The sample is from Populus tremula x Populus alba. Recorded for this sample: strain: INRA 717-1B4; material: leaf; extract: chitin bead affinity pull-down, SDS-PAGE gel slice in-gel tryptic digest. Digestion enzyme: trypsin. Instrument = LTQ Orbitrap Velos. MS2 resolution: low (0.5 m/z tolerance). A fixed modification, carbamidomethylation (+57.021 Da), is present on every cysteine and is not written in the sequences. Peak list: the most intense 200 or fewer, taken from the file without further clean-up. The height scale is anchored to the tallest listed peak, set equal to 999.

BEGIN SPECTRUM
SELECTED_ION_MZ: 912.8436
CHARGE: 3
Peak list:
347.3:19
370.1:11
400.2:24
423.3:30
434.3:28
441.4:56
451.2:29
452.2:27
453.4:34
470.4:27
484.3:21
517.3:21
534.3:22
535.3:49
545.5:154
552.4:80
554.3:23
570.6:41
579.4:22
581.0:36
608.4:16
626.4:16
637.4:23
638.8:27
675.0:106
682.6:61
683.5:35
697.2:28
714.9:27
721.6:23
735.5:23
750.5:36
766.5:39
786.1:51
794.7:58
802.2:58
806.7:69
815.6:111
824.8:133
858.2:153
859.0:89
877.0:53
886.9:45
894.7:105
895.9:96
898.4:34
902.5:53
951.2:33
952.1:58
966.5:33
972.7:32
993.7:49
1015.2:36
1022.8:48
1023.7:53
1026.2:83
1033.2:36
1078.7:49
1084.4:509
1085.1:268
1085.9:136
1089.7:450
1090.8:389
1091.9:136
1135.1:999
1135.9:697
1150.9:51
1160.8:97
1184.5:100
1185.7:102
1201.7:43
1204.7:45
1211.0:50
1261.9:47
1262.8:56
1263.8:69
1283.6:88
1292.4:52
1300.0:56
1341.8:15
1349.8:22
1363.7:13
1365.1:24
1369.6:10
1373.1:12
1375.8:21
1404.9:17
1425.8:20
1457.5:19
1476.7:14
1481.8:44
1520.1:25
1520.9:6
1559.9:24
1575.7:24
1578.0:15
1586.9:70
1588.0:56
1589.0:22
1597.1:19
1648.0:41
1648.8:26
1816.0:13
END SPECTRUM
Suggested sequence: GPNTVTPEILKPDITAPGVSVIAAFTK
Estimated probability: 90%
PTMs: none
Precursor mass error: -0.7 ppm
Share of listed intensity explained: 45%
Precursor neutral mass: 2735.509 Da
Fragment ions: 1135.1: y22^2; 1084.4: y21^2; 1089.7: y11; 1090.8: y11 13C; 545.5: y11^2; 858.2: y17^2; 824.8: b16^2; 815.6: b16-H2O^2; 1184.5: y23^2; 1160.8: y12; 552.4: b6-H2O; 1586.9: y16; 1588.0: y16 13C; 1022.8: b10; 1261.9: y13; 1648.0: b16; 951.2: b19^2; 1648.8: b16 13C; 370.1: b4